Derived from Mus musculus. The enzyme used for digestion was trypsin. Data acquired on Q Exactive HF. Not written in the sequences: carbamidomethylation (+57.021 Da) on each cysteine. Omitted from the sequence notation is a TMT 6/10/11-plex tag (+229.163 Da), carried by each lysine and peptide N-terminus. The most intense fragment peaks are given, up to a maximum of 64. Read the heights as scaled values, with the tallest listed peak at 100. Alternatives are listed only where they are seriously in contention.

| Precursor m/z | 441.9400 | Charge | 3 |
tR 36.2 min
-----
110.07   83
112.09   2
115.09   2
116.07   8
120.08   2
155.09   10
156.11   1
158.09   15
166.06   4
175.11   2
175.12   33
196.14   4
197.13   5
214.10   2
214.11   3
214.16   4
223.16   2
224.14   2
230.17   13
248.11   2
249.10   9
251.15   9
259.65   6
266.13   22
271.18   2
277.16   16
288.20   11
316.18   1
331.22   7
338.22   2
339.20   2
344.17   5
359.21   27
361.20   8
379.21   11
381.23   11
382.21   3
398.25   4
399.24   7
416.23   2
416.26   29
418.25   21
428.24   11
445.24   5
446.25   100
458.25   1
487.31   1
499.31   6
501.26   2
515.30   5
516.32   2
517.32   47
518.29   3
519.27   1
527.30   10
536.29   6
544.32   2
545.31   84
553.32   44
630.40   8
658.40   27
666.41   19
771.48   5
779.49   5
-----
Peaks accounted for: 110.07 (Imm-H), 112.09 (Imm-R-17), 158.09 (y1-17), 175.12 (y1), 223.16 (internal IH-28), 230.17 (whole tag), 251.15 (internal IH), 266.13 (internal HQ), 271.18 (y2-17), 277.16 (y4^2), 288.20 (y2), 331.22 (a1), 359.21 (b1), 379.21 (internal IHQ), 398.25 (y3-18), 399.24 (y3-17), 416.26 (y3), 418.25 (a2), 428.24 (b2-18), 446.25 (b2), 517.32 (a3), 527.30 (b3-18), 536.29 (y4-17), 545.31 (b3), 553.32 (y4), 630.40 (a4), 658.40 (b4), 666.41 (y5), 771.48 (b5), 779.49 (y6)
Best candidate: ESVIIHQLR
Estimated confidence: 0.99
Modifications: only the fixed ones
Formula: C56[13C]4H103N16[15N]O16
Precursor mass error: +8.2 ppm
Cleavages seen: 8 of 8
Taxon: Mus musculus
Measured neutral mass: 1322.798 Da
Order taken from the database: none